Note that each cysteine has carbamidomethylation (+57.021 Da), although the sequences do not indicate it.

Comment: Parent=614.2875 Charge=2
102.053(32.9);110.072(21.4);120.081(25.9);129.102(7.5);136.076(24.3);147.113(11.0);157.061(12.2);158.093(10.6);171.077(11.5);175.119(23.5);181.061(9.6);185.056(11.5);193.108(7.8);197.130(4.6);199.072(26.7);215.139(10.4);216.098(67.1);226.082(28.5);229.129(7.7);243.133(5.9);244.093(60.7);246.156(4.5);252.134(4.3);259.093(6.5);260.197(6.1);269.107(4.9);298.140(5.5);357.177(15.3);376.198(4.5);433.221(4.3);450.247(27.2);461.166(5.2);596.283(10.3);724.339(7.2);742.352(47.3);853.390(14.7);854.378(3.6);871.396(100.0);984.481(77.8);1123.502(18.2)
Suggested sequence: NEIEEYGFAR
How sure: 0.99
PTMs: none; Elemental formula: C54H78N14O19; Share of listed intensity explained: 74%; Bond coverage: 6 of 9; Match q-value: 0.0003; Protein: Treponemal membrane protein (TPE_0311, S5ZJS7); Measured neutral mass: 1226.560 Da; Order not fixed by the main ion series: N1-E2, E5-Y6, G7-F8
Peak assignments: 120.081: F immonium, 136.076: Y immonium, 158.093: y1-NH3, 175.119: y1, 215.139: internal EI-CO, 216.098: a2, 226.082: b2-H2O, 229.129: y2-NH3, 243.133: internal EI, 244.093: b2, 246.156: y2, 259.093: internal EE, 357.177: b3, 376.198: y3-NH3, 433.221: y4-NH3, 450.247: y4, 596.283: y5-NH3, 724.339: y6-H2O, 742.352: y6, 853.390: y7-H2O, 871.396: y7, 984.481: y8

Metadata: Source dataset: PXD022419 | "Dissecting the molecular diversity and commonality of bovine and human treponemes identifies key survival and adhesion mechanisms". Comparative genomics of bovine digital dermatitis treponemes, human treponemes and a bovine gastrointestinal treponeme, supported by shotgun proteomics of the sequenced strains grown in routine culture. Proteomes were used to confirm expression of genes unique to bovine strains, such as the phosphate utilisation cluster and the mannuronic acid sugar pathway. Conditions of this sample: organism: Treponema pedis; material: cell pellet. The proteins had been digested by trypsin. Instrument used: Q Exactive.